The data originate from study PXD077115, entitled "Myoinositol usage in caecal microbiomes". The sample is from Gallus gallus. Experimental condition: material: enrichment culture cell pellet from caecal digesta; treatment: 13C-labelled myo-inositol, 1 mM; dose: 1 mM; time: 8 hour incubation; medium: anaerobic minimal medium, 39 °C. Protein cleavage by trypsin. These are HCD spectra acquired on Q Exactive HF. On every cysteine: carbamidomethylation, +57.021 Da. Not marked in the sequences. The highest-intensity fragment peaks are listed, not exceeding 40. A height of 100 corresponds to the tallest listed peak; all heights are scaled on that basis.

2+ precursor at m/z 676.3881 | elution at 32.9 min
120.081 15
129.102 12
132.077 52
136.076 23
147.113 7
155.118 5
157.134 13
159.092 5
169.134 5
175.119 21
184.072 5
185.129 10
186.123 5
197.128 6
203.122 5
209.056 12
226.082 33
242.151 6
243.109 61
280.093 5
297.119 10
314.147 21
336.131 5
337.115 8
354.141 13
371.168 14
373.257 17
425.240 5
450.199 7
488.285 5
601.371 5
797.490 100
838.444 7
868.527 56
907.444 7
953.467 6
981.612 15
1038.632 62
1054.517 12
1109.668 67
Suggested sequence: NQAGLAPVIDVVR
Confidence in the match: 99%
Chemical formula: C59H102N18O18 | Explained intensity: 73% | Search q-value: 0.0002 | Source protein: Large ribosomal subunit protein uL15 (RPL27A, A0A8V0ZL98) | Protein positions: 137-149 | Protein's organism: Gallus gallus
Assignments:
157.13  LA-CO internal
169.13  PV-CO internal
175.12  y1
185.13  LA internal
197.13  PV internal
226.08  b2-NH3
242.15  AGL internal
243.11  b2
297.12  b3-NH3
314.15  b3
354.14  b4-NH3
371.17  b4
373.26  y3
425.24  PVID internal
488.29  y4
601.37  y5
797.49  y7
868.53  y8
981.61  y9
1038.63  y10
1109.67  y11